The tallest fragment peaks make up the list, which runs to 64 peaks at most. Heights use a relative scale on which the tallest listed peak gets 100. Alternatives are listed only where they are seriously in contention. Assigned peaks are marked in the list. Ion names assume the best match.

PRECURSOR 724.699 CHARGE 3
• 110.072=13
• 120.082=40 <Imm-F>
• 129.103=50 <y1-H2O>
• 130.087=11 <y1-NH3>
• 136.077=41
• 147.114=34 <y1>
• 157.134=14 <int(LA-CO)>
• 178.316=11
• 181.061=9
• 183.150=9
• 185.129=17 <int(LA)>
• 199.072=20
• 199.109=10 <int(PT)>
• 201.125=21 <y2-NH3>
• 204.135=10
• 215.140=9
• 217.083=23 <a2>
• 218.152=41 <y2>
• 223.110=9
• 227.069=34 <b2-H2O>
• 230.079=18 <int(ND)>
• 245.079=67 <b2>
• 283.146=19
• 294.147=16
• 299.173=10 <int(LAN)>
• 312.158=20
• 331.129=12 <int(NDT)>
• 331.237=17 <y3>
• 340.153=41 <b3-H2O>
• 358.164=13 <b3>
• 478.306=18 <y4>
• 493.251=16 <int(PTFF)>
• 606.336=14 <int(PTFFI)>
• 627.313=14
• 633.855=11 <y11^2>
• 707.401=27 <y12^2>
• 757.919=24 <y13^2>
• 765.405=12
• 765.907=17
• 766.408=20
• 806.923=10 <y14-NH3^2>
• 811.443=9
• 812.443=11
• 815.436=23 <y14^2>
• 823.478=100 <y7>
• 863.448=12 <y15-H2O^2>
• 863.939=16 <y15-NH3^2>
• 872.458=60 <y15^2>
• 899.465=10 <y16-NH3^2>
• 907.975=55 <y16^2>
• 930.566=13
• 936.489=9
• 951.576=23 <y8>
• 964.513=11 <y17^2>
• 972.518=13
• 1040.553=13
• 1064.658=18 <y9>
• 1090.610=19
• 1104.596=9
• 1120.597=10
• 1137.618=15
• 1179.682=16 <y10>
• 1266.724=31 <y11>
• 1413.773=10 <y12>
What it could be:
- EDLANDTFSDLKPTFFIAK (highly likely)
Mods: none | Formula: C100H150N22O32

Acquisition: Proteins were proteolysed with trypsin. Run on Orbitrap Fusion Lumos, fragmented with HCD.